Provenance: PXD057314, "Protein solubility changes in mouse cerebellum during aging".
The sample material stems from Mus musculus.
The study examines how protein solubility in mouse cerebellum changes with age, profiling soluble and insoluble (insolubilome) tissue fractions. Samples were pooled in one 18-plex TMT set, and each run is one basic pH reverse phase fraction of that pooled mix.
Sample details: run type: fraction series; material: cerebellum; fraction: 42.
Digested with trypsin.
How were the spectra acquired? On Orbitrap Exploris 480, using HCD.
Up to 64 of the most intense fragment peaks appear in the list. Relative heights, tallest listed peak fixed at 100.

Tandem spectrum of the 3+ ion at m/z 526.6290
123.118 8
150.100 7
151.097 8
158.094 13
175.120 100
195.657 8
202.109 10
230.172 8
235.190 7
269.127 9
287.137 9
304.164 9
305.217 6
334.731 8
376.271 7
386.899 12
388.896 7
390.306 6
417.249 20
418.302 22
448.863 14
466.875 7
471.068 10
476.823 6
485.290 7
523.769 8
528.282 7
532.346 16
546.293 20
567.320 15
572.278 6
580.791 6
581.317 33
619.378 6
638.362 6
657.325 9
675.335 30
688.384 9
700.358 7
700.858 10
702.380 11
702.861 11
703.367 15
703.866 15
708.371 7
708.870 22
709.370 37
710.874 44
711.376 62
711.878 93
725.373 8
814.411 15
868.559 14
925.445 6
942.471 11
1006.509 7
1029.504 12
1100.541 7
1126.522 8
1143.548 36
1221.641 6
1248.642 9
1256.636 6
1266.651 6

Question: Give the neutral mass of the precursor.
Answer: The value is 1576.865 Da, the product of (m/z − 1.00728) and 3.

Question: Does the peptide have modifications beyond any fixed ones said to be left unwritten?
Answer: Yes, a TMTpro tag on the N-terminus.

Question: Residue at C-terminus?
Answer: The residue is arginine (R).

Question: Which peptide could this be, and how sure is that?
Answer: [TMTpro]-INSQREEIER 99%

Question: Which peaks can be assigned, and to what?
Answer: 158.094: y1-NH3; 175.120: y1; 287.137: y2-NH3; 304.164: y2; 305.217: cleaved tag; 390.306: a1; 417.249: y3; 418.302: b1; 523.769: y8(2+); 528.282: y4-H2O; 532.346: b2; 546.293: y4; 572.278: y9-NH3(2+); 580.791: y9(2+); 581.317: b7(2+); 619.378: b3; 657.325: y5-H2O; 675.335: y5; 702.380: b9(2+); 814.411: y6-NH3; 942.471: y7-NH3; 1029.504: y8-NH3; 1143.548: y9-NH3